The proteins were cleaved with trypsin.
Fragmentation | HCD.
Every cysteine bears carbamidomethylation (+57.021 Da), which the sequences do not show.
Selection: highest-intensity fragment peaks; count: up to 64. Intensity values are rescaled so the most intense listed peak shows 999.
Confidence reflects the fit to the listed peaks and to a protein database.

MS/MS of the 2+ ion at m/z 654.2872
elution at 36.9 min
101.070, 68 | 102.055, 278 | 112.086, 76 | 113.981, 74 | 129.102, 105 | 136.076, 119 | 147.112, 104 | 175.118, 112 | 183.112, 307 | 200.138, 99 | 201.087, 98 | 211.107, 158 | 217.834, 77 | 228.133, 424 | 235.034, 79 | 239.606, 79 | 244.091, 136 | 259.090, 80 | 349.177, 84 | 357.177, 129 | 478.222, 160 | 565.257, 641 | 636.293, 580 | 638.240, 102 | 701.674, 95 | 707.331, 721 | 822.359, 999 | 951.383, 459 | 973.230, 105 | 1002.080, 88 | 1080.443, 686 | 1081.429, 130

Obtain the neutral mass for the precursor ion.
Result 1306.560 Da; calc: (m/z − 1.00728) × 2.

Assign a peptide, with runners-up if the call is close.
LNEEDAASESSR
Probability correct: 99%

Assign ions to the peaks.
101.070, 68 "unknown" | 102.055, 278 "imm. E" | 112.086, 76 "imm. R-NH3" | 113.981, 74 "unknown" | 129.102, 105 "unknown" | 136.076, 119 "unknown" | 147.112, 104 "unknown" | 175.118, 112 "y_1" | 183.112, 307 "unknown" | 200.138, 99 "a_2" | 201.087, 98 "unknown" | 211.107, 158 "b_2-NH3" | 217.834, 77 "unknown" | 228.133, 424 "b_2" | 235.034, 79 "unknown" | 239.606, 79 "unknown" | 244.091, 136 "internal-NE" | 259.090, 80 "internal-EE" | 349.177, 84 "y_3" | 357.177, 129 "b_3" | 478.222, 160 "y_4" | 565.257, 641 "y_5" | 636.293, 580 "y_6" | 638.240, 102 "unknown" | 701.674, 95 "unknown" | 707.331, 721 "y_7" | 822.359, 999 "y_8" | 951.383, 459 "y_9" | 973.230, 105 "unknown" | 1002.080, 88 "unknown" | 1080.443, 686 "y_10" | 1081.429, 130 "unknown"

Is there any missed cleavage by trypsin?
None were missed.